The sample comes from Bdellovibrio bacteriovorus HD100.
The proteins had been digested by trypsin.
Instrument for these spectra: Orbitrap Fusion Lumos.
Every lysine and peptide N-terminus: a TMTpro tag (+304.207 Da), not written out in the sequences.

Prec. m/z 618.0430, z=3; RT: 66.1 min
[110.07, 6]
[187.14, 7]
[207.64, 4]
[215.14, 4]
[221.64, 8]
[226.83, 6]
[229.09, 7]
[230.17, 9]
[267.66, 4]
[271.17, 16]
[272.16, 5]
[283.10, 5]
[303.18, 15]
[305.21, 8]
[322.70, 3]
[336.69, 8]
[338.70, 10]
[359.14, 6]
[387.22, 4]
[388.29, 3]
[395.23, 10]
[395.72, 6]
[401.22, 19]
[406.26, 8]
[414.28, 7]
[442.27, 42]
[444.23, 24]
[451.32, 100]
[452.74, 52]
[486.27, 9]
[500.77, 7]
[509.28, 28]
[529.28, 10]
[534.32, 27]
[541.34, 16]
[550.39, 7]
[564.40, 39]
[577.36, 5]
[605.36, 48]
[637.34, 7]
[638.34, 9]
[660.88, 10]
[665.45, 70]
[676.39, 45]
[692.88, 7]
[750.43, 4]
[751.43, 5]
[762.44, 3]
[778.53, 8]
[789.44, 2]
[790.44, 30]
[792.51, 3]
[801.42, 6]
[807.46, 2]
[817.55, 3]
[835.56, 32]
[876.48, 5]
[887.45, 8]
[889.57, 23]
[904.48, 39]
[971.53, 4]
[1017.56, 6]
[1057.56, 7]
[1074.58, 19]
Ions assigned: 451.32 y1+ +K | 564.40 y2+ +I | 665.45 y3+ +T | 778.53 y4+ +I | 835.56 y5+ +G | 406.26 b1+ +T | 534.32 b2+ +Q | 605.36 b3+ +A | 676.39 b4+ +A | 790.44 b5+ +N | 904.48 b6+ +N | 1017.56 b7+ +L | 1074.58 b8+ +G | 817.55 y5-H2O+ | 887.45 b6-NH3+ | 1057.56 b8-NH3+ | 577.36 a3+ | 762.44 a5+ | 876.48 a6+ | 187.14 internal-IT-CO | 215.14 internal-IT | 229.09 internal-NN | 272.16 internal-GIT | 305.21 whole tag
Likeliest peptide: TQAANNLGITIK
Assignment confidence: very high
Calculated monoisotopic mass: 1851.1075 Da | Mass error: -0.2 ppm | Share of listed intensity explained: 56% | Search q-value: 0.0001
Likely interfering peptide: HVMELGIPNM[Oxidation]HPELVK/4 at m/z 617.85, with 541.34 b2+ | 550.39 y2+ | 792.51 y4+ | 801.42 b4+ | 889.57 y5+ | 971.53 b6+